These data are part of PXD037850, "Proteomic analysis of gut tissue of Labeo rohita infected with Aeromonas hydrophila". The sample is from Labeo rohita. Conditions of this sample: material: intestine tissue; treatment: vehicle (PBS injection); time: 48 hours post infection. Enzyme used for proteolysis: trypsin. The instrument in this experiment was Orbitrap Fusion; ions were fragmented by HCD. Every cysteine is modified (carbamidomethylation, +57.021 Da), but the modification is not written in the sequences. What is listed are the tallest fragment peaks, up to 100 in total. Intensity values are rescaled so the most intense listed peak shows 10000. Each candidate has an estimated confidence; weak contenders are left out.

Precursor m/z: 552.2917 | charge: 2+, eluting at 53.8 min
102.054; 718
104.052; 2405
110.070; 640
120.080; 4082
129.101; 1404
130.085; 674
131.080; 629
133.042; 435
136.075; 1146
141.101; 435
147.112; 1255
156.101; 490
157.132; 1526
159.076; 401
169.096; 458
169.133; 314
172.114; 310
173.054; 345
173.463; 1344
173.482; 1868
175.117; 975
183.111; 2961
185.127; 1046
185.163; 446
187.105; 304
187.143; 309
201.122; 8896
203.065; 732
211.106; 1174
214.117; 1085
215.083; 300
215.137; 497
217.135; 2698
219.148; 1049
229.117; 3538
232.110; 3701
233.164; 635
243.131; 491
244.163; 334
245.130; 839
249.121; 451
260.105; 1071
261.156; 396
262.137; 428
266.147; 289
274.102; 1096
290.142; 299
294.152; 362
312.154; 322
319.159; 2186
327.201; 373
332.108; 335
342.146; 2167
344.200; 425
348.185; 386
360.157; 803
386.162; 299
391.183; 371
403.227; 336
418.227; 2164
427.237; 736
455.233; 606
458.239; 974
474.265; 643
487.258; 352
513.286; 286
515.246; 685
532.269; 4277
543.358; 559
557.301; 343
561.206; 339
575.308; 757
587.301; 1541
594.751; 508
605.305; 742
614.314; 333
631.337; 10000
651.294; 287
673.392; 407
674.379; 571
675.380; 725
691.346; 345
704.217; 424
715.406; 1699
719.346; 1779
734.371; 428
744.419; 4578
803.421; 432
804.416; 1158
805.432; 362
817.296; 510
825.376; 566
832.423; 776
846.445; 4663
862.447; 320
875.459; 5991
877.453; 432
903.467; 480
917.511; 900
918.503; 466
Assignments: 147.112 is y(1); 262.137 is y(2); 319.159 is y(3); 418.227 is y(4); 532.269 is y(5); 631.337 is y(6); 744.419 is y(7); 875.459 is y(8); 229.117 is b(2); 360.157 is b(3); 129.101 is y(1)-H2O; 130.085 is y(1)-NH3; 515.246 is y(5)-NH3; 614.314 is y(6)-NH3; 211.106 is b(2)-H2O; 342.146 is b(3)-H2O; 455.233 is b(4)-H2O; 102.054 is a(1); 201.122 is a(2); 173.054 is internal-GD; 214.117 is internal-VN; 217.135 is internal-MI-CO; 245.130 is internal-MI; 327.201 is internal-IVN; 344.200 is internal-VMI; 386.162 is internal-NVGD; 458.239 is internal-MIVN; 104.052 is imm. M
Candidates, best first:
* EVMIVNVGDK	99%
Modified residues: none; Calculated mass: 1102.5692 Da; Explained intensity: 51%; Backbone bonds with an ion: 8 of 9; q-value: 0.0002; Source protein: ATP synthase subunit gamma (ROHU_013043, A0A498LI09); Protein positions: 135-144; Neutral mass: 1102.569 Da
Probable second peptide in the scan: ALLEVVQSGGK, charge 2, m/z 550.82; its peaks: 185.127 is b(2); 261.156 is y(3); 348.185 is y(4); 575.308 is y(6); 674.379 is y(7); 803.421 is y(8)